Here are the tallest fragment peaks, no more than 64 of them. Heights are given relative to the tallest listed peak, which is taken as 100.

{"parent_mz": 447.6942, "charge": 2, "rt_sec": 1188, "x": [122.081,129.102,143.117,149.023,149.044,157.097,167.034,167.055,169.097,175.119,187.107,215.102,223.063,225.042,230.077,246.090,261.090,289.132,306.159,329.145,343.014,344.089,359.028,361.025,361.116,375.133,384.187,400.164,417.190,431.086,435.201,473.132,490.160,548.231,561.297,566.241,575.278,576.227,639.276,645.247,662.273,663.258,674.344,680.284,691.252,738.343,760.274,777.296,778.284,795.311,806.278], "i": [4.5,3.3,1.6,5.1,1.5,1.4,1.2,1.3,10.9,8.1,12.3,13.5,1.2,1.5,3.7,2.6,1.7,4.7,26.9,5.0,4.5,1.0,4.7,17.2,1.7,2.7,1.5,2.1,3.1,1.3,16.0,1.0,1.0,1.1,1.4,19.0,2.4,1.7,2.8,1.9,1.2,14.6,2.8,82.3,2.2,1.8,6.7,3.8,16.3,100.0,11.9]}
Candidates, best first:
* VDNMEMR (99%)
PTMs: none | Formula: C34H59N11O13S2 | Theoretical neutral mass: 893.3735 Da | Error: +0.4 ppm | Backbone bonds with an ion: 6 of 6 | From protein: GTPase Der (der, P64059) | Location: 121-127 | Organism: Staphylococcus aureus | Neutral mass: 893.374 Da
Peak labels: {"175.12": "y1", "187.11": "a2", "215.10": "b2", "230.08": "DN internal", "246.09": "NM internal", "261.09": "ME internal", "289.13": "y2-NH3", "306.16": "y2", "329.15": "b3", "361.12": "DNM internal", "375.13": "NME internal", "417.19": "y3-H2O", "435.20": "y3", "490.16": "DNME internal", "548.23": "y4-H2O", "566.24": "y4", "662.27": "y5-H2O", "663.26": "y5-NH3", "680.28": "y5", "777.30": "y6-H2O", "778.28": "y6-NH3", "795.31": "y6"}

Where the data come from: Sampled organism(s): Staphylococcus aureus. The sample: extract: insoluble protein fraction, trypsin digest. Protein cleavage by trypsin. Measured on Q Exactive.